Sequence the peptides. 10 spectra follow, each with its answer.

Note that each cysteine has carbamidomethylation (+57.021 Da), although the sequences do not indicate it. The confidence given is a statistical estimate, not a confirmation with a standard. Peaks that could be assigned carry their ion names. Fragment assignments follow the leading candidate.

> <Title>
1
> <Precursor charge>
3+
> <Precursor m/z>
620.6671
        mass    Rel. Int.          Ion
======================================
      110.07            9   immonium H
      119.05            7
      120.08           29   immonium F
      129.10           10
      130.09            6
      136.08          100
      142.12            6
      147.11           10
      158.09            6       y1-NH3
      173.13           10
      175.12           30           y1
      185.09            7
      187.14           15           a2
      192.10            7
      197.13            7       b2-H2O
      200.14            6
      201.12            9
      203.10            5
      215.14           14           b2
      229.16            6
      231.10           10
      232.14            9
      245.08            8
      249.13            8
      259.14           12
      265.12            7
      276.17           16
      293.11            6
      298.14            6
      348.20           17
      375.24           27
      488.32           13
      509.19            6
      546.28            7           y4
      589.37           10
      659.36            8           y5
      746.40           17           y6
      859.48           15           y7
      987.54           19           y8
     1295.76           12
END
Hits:
1) ITTELDSIQLSIFSHR: 0.90
Modifications: none; Calculated monoisotopic mass: 1858.9789 Da; Intensity explained: 33%; Cleavages seen: 7 of 15

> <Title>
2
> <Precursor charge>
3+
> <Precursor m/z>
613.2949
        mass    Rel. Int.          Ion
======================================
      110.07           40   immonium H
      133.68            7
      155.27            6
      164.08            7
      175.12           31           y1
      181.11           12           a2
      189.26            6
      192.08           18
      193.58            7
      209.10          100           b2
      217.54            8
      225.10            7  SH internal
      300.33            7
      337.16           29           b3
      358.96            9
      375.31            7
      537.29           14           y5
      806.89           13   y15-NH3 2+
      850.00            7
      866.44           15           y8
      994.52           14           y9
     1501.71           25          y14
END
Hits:
1) AHQPADSHQETVGAPHR: 0.90
Modifications: none; Calculated monoisotopic mass: 1836.8616 Da; Intensity explained: 77%; Cleavages seen: 6 of 16; From protein: SFRICE_029395 (SFRICE_029395, A0A2H1W011); Protein positions: 239-255

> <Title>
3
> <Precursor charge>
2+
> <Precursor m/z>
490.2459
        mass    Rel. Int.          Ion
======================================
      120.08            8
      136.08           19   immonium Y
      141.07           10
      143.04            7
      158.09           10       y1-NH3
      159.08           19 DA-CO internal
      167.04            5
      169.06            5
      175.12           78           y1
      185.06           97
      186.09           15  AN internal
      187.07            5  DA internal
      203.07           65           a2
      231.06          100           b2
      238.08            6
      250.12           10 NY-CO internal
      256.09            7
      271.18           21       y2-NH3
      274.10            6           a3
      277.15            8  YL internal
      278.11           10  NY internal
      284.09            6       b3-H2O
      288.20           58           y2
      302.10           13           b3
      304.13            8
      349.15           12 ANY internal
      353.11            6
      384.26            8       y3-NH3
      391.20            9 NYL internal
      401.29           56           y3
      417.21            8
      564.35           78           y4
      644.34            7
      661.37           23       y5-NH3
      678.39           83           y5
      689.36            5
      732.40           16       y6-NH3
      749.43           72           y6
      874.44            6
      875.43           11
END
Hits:
1) DDANYLLR: 0.99
Modifications: none; Calculated monoisotopic mass: 978.4771 Da; Intensity explained: 80%; Cleavages seen: 6 of 7

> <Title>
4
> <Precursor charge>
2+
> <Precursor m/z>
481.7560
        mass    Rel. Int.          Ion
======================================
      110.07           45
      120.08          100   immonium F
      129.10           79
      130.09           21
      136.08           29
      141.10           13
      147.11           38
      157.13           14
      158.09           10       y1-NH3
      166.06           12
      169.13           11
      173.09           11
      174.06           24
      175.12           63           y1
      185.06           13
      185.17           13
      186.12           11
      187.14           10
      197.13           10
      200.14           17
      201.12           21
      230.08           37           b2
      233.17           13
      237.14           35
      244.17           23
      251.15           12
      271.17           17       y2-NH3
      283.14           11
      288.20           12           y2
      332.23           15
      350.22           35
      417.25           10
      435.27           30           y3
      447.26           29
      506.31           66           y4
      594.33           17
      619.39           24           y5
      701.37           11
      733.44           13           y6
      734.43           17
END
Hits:
1) DNNLAFLR: 0.99
Modifications: none; Calculated monoisotopic mass: 961.4981 Da; Intensity explained: 37%; Cleavages seen: 6 of 7

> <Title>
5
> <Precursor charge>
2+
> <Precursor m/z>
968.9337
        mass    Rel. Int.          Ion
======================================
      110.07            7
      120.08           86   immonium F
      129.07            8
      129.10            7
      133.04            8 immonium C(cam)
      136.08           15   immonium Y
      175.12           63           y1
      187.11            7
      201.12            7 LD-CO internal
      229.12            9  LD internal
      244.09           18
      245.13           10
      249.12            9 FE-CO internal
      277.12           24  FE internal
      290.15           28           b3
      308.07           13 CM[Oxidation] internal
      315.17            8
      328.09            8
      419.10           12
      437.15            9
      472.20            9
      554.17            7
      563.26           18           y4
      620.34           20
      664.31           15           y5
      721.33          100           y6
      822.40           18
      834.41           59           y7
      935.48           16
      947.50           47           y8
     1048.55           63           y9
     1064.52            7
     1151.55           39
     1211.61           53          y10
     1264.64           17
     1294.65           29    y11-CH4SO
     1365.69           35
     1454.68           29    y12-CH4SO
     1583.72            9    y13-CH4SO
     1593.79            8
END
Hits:
1) AAFECM[Oxidation]YTLLGTCLDR: 0.99
Modifications: oxidation on M6; Calculated monoisotopic mass: 1935.8529 Da; Intensity explained: 72%; Cleavages seen: 9 of 15

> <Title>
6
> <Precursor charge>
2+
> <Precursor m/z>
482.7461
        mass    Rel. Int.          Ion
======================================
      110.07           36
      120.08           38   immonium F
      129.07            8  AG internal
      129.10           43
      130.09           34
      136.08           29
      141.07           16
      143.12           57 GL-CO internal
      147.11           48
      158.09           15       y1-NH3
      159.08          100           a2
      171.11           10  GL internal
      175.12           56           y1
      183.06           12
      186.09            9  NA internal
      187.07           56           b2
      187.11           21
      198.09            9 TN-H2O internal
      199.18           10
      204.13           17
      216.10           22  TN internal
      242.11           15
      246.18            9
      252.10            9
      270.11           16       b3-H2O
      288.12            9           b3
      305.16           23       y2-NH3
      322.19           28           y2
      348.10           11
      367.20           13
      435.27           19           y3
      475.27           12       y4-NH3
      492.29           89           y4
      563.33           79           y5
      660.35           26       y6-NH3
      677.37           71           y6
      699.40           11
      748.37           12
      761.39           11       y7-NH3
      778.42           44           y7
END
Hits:
1) DATNAGLFR: 0.99
Modifications: none; Calculated monoisotopic mass: 963.4774 Da; Intensity explained: 70%; Cleavages seen: 7 of 8

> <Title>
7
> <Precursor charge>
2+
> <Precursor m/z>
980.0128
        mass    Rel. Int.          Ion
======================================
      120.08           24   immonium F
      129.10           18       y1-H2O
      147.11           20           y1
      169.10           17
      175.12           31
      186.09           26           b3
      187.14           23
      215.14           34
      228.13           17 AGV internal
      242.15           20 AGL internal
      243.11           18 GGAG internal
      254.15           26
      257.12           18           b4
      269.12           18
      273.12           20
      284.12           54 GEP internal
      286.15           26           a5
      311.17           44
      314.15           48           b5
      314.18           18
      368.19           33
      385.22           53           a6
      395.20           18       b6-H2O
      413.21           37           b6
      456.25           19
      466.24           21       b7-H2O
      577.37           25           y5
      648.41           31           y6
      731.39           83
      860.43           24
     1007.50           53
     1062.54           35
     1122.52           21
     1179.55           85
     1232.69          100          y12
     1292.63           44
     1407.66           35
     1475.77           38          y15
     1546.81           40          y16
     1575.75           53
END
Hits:
1) AGGAGVAGGEPASSLEAGLFLK: 0.90
Modifications: none; Calculated monoisotopic mass: 1958.0109 Da; Intensity explained: 48%; Cleavages seen: 9 of 21; From protein: [histone H3]-trimethyl-L-lysine(4) demethylase (SFRICE_002305, A0A2H1W9J5); Protein positions: 1140-1161

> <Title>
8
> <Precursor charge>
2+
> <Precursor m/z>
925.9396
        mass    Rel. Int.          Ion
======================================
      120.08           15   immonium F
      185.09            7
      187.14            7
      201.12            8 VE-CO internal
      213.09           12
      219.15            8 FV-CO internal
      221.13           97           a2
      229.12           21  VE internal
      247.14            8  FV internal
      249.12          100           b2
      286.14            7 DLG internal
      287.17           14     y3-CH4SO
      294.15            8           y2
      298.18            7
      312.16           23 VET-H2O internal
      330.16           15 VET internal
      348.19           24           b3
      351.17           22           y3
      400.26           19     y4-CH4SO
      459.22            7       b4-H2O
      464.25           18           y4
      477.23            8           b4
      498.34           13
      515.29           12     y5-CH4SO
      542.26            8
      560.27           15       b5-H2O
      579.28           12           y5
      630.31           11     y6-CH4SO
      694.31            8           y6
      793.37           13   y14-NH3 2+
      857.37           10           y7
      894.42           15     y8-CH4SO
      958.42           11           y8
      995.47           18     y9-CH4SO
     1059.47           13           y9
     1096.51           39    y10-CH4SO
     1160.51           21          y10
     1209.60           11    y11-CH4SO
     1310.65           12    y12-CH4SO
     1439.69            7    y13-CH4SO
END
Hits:
1) TFVETITTTYDDLGM[Oxidation]K: 0.99
Modifications: oxidation on M15; Calculated monoisotopic mass: 1849.8655 Da; Intensity explained: 92%; Cleavages seen: 12 of 15; From protein: Beta-parvin (LOC118262643, A0A2H1WC16); Protein positions: 225-240

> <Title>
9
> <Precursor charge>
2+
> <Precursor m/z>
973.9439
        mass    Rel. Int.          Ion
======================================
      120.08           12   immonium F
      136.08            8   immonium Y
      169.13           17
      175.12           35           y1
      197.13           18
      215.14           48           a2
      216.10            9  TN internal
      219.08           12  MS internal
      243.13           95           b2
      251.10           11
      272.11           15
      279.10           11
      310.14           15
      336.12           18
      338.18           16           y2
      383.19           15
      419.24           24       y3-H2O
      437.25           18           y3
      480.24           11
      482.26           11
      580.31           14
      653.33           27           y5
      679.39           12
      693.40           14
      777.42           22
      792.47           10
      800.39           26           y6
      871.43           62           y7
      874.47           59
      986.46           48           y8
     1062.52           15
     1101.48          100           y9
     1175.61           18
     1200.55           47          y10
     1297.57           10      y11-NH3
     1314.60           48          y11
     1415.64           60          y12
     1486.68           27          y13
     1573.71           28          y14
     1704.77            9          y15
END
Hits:
1) LEMSATNVDDAFSEVYR: 0.99
Modifications: none; Calculated monoisotopic mass: 1945.8728 Da; Intensity explained: 72%; Cleavages seen: 14 of 16

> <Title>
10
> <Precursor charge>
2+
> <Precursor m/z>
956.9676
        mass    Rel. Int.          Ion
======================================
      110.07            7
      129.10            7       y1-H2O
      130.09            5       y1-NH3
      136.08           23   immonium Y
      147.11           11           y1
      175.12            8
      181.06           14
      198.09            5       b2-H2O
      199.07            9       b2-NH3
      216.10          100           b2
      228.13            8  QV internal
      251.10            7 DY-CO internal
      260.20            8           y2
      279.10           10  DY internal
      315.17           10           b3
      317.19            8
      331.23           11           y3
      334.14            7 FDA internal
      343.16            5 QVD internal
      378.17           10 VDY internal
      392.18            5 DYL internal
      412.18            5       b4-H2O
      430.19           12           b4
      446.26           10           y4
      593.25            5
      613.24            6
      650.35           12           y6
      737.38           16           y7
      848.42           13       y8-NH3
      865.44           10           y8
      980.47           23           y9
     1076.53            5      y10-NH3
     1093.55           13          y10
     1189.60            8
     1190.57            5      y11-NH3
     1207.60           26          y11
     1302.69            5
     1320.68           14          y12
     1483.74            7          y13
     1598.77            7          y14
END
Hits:
1) SQVDYLNLDQSGFDALK: 0.99
Modifications: none; Calculated monoisotopic mass: 1911.9214 Da; Intensity explained: 87%; Cleavages seen: 14 of 16

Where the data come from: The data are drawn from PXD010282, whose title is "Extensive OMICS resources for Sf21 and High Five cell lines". The study covers Spodoptera frugiperda and Trichoplusia ni. The protein sample was treated with trypsin for digestion. Fragments with a clear isotope pattern were recalculated as singly charged ions.